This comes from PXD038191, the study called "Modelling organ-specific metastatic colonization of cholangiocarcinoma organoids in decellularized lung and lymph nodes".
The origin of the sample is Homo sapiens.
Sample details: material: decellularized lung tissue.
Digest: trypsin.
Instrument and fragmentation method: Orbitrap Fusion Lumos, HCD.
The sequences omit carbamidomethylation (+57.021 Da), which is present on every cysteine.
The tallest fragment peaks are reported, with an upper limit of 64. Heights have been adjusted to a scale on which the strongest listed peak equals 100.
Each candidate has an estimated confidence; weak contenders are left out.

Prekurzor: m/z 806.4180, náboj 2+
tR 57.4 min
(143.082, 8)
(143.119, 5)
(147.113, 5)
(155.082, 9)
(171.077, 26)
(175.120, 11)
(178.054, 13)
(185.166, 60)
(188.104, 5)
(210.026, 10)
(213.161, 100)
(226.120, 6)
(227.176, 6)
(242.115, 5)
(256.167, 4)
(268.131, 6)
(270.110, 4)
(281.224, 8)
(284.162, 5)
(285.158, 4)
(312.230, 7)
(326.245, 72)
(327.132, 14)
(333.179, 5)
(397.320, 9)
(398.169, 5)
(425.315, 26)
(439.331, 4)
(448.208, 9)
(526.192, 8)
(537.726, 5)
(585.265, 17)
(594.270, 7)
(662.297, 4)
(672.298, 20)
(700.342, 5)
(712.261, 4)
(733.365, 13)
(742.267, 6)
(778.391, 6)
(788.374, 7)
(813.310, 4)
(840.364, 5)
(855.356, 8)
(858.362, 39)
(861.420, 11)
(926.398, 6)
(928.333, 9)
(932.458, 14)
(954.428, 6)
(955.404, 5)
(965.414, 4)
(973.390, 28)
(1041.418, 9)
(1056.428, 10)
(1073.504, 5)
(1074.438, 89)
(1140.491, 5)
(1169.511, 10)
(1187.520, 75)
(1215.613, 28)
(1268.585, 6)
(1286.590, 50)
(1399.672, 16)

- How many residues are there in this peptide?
  Residue count: 15.

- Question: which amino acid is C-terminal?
  Lysine [K].

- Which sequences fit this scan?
  VLIVITDGESHDADK
Estimated confidence: very strong

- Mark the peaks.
  147.113 y(1) | 333.179 y(3) | 448.208 y(4) | 585.265 y(5) | 672.298 y(6) | 858.362 y(8) | 973.390 y(9) | 1074.438 y(10) | 537.726 y(10)^2 | 1187.520 y(11) | 594.270 y(11)^2 | 1286.590 y(12) | 1399.672 y(13) | 700.342 y(13)^2 | 213.161 b(2) | 326.245 b(3) | 425.315 b(4) | 733.365 b(14)^2 | 1056.428 y(10)-18 | 1169.511 y(11)-18 | 1268.585 y(12)-18 | 185.166 a(2) | 397.320 a(4) | 227.176 internal LI | 439.331 internal LIVI

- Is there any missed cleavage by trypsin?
  It has none.

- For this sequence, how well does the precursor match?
  The m/z should be 806.4149 in theory, so the error is +3.9 ppm.